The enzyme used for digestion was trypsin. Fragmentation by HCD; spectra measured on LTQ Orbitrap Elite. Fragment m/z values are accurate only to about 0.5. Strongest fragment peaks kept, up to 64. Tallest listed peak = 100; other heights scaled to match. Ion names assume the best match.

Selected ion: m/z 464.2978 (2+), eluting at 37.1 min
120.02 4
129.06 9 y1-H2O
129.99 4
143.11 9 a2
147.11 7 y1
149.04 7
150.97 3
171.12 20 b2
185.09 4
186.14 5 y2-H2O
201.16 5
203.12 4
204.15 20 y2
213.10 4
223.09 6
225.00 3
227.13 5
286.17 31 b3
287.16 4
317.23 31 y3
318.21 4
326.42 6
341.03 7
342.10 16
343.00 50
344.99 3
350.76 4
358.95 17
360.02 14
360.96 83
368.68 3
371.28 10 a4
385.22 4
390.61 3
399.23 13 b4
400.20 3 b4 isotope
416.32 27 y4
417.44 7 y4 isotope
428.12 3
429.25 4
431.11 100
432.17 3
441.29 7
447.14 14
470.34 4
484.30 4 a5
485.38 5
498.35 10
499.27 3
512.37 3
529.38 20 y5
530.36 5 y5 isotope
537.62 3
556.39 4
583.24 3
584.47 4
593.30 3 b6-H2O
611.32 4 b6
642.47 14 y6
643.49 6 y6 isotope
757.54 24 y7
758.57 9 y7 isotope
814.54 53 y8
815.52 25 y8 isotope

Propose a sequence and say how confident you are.
LGDLIVLGK
Confidence: 99%